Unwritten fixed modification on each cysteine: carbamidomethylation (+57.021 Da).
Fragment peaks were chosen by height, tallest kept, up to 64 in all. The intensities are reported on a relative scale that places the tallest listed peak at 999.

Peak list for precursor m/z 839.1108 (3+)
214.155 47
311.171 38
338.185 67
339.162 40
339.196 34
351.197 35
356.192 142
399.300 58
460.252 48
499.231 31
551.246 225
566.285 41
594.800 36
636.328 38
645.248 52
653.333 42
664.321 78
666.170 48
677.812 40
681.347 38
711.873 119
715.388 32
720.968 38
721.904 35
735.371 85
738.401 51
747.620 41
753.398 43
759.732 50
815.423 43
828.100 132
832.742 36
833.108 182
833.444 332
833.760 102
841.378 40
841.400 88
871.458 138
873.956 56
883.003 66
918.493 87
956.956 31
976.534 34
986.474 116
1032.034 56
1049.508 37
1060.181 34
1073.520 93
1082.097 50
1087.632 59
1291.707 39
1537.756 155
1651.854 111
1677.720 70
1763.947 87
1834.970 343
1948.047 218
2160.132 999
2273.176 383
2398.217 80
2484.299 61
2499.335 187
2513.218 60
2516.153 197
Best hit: QLNPDLALIDVHLSDGPTGVDVAR
Reliability: 0.90
PTMs: none
Share of listed intensity explained: 58%
Protein: Two-component receiver domain protein LovR (lovR, A0A0H3C6F4)
Measured neutral mass: 2514.311 Da
Order not shown by the fragments: Q1-N3, V11-L13, G16-V20, D21-R24
Ions assigned:
214.155 47 a2
311.171 38 n/a
338.185 67 b3-H2O
339.162 40 b3-NH3
339.196 34 n/a
351.197 35 n/a
356.192 142 b3
399.300 58 n/a
460.252 48 y4
499.231 31 n/a
551.246 225 b5-NH3
566.285 41 n/a
594.800 36 n/a
636.328 38 n/a
645.248 52 n/a
653.333 42 y13-H2O^2
664.321 78 b6-NH3
666.170 48 n/a
677.812 40 n/a
681.347 38 b6
711.873 119 y14^2
715.388 32 n/a
720.968 38 n/a
721.904 35 b13^2
735.371 85 b7-NH3
738.401 51 n/a
747.620 41 n/a
753.398 43 n/a
759.732 50 n/a
815.423 43 n/a
828.100 132 n/a
832.742 36 n/a
833.108 182 prec-H2O^3
833.444 332 prec-NH3^3
833.760 102 n/a
841.378 40 n/a
841.400 88 n/a
871.458 138 y9
873.956 56 y17-NH3^2
883.003 66 n/a
918.493 87 n/a
956.956 31 n/a
976.534 34 n/a
986.474 116 y10
1032.034 56 y20^2
1049.508 37 n/a
1060.181 34 n/a
1073.520 93 y11
1082.097 50 n/a
1087.632 59 n/a
1291.707 39 n/a
1537.756 155 y15
1651.854 111 n/a
1677.720 70 n/a
1763.947 87 y17
1834.970 343 y18
1948.047 218 y19
2160.132 999 y21
2273.176 383 n/a
2398.217 80 n/a
2484.299 61 n/a
2499.335 187 n/a
2513.218 60 n/a
2516.153 197 n/a

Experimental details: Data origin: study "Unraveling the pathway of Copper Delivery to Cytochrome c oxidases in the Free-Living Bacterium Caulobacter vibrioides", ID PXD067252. Origin (species): Caulobacter vibrioides NA1000. Digestion of the proteins employed trypsin. Which instrument? timsTOF Pro.